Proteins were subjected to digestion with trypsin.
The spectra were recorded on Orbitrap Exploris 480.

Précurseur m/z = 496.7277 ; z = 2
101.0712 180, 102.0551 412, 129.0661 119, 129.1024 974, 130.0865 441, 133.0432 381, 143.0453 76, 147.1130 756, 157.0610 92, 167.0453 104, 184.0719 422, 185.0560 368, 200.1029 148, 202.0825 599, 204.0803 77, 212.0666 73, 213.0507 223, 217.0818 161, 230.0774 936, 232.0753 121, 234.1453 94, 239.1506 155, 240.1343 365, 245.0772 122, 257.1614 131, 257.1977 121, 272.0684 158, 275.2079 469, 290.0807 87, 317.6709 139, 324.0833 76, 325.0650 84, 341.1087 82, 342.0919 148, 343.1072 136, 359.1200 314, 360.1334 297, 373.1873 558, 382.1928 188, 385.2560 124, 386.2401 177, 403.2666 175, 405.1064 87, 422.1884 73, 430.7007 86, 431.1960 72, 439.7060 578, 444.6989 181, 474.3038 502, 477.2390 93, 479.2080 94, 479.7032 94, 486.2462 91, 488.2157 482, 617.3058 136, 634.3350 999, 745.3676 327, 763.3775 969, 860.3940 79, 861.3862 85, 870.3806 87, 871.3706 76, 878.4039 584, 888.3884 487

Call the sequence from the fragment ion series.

Taking the precursor at m/z 496.7277 with its charge of 2+, we get a neutral mass of 991.441 Da.

y series, reading in from the C-terminus, initial value water plus a proton (19.018):
y1 147.1130: +128.0952 = K
y2 275.2079: +128.0949 = K
y3 403.2666: +128.0587 = Q
y4 474.3038: +71.0372 = A
y5 634.3350: +160.0312 = C(+57.02)
y6 763.3775: +129.0425 = E
y7 878.4039: +115.0264 = D
From the end of the y ladder to the whole peptide (MH+): 114.04 = N

b series from the N-terminal end, starting value H+ (1.007):
b2 230.0774: +229.0701 = a gap that fits D + N (order open)
b3 359.1200: +129.0426 = E

The peptide matched here is NDEC(cam)AQKK; its mass is calculated as 991.439 Da.

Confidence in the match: 0.99
Identified fragments: y1+ 147.1130; y2+ 275.2079; y3+ 403.2666; y4+ 474.3038; y5+ 634.3350; y5++ 317.6709; y6+ 763.3775; y6++ 382.1928; y7+ 878.4039; y7++ 439.7060; b2+ 230.0774; b3+ 359.1200; y1-H2O+ 129.1024; y1-NH3+ 130.0865; y2-H2O+ 257.1977; y3-H2O+ 385.2560; y3-NH3+ 386.2401; y5-NH3+ 617.3058; y6-H2O+ 745.3676; y6-H2O++ 373.1873; y7-H2O+ 860.3940; y7-NH3+ 861.3862; y7-H2O++ 430.7007; y7-NH3++ 431.1960; b2-H2O+ 212.0666; b2-NH3+ 213.0507; b3-H2O+ 341.1087; b3-NH3+ 342.0919; a2+ 202.0825; precursor-NH3++ 488.2157; AQ internal 200.1029; C(cam)A-CO internal 204.0803; DE-CO internal 217.0818; C(cam)A internal 232.0753; DE internal 245.0772; QK internal 257.1614; EC(cam)-H2O internal 272.0684; EC(cam) internal 290.0807; C(cam)AQ internal 360.1334; DEC(cam) internal 405.1064; imm. Q 101.0712; imm. E 102.0551; imm. C(cam) 133.0432